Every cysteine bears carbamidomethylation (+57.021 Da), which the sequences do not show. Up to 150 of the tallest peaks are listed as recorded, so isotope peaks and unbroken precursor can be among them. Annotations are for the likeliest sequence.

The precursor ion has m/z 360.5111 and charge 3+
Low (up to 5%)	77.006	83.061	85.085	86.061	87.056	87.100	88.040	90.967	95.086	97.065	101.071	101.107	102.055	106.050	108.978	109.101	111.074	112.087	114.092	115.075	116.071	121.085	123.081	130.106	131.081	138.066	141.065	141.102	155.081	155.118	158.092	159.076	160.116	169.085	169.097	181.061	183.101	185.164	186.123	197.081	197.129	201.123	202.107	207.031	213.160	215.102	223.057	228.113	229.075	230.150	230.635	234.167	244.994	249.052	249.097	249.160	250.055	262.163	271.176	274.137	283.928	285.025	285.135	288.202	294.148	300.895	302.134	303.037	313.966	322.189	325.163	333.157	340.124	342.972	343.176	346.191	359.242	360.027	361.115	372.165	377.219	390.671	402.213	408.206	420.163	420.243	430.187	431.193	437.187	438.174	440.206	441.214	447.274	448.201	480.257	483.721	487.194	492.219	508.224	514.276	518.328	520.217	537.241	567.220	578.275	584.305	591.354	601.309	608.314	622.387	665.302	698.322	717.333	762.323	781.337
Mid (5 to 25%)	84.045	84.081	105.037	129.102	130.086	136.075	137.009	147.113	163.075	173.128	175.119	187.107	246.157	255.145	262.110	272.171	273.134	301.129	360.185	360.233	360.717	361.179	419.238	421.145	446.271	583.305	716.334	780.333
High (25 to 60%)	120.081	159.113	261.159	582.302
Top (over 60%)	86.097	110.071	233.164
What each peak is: imm L/I at 86.097 | imm H at 110.071 | imm F at 120.081 | y1-H2O at 129.102 | imm K-NH3 at 84.081 | y6-CH4SO at 716.334 | y1 at 147.113 | y6 at 780.333 | y1-NH3 at 130.086 | a2 at 173.128 | y3 at 441.214 | y5 at 665.302 | internal DSH at 340.124 | y5(2+) at 333.157 | y6-CH4SO 13C at 717.333 | y6 13C at 781.337 | internal DSHF at 487.194 | y5-CH4SO at 601.309 | imm H 13C at 111.074 | imm L/I 13C at 87.100 | y2 at 294.148 | y3-CH4SO at 377.219 | b2 at 201.123 | y6(2+) at 390.671 | y6-H2O at 762.323 | y4 at 578.275 | imm D at 88.040 | y8(2+) at 483.721 | internal SVD at 302.134 | y7-CH4SO(2+) at 408.206 | y7(2+) at 440.206 | imm F 13C at 121.085 | y4-CH4SO at 514.276 | y1-H2O 13C at 130.106 | imm K at 101.107 | internal SHF at 372.165 | imm K-NH3 13C at 85.085 | y2-CH4SO at 230.150
Suggested sequence: LSVDSHFM[+15.9949]K (confidence 99%)
Calculated mass: 1078.5117 Da | Intensity explained: 38% | Backbone bonds with an ion: 8 of 8 | Order not fixed by the main ion series: none

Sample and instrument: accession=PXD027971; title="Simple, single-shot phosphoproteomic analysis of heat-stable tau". The study's record names Macaca mulatta and Rattus norvegicus. The study develops an antibody-free, single-shot LC-MS/MS method to profile phosphorylation across the whole heat-stable tau protein, first in young versus aged rat frontal cortex and then in rhesus macaque prefrontal cortex. Macaques of different ages, young (<18 years) and aged (>18 years), including an aged animal with known low tau phosphorylation, were analysed. Each sample was run as total lysate and after TiO2 phosphopeptide enrichment, using either DTT or TCEP reduction. Recorded for this sample: material: dorsolateral prefrontal cortex; time: 15.5 years of age; age group: young; extract: heat-stable fraction, total lysate (unenriched). The sample was digested using trypsin. Instrument: Q Exactive.